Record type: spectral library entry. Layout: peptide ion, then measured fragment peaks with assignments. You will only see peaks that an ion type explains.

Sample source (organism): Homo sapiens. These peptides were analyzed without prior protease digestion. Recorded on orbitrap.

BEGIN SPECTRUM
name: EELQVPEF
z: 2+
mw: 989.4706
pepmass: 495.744
Ion m/z, intensity, assignment
70.063, 50, immonium P
72.082, 23, immonium V
84.045, 13, immonium E-H2O
86.097, 73, immonium L/I
101.072, 14, immonium Q
102.056, 15, a1
120.081, 100, immonium F
166.087, 81, y1
197.129, 7, internal-VP
199.108, 32, internal-PE-CO
227.103, 75, internal-PE
241.083, 9, b2-H2O
242.151, 44, internal-LQ
259.093, 29, b2
277.118, 30, y2-H2O
295.130, 6, y2
326.172, 11, internal-VPE
353.183, 6, internal-ELQ-H2O
354.167, 32, b3-H2O
371.195, 20, internal-ELQ
372.180, 12, b3
374.172, 18, y3-H2O
392.183, 51, y3
482.226, 21, b4-H2O
500.236, 22, b4
581.295, 7, b5-H2O
599.303, 13, b5
END SPECTRUM
Conf.: 99%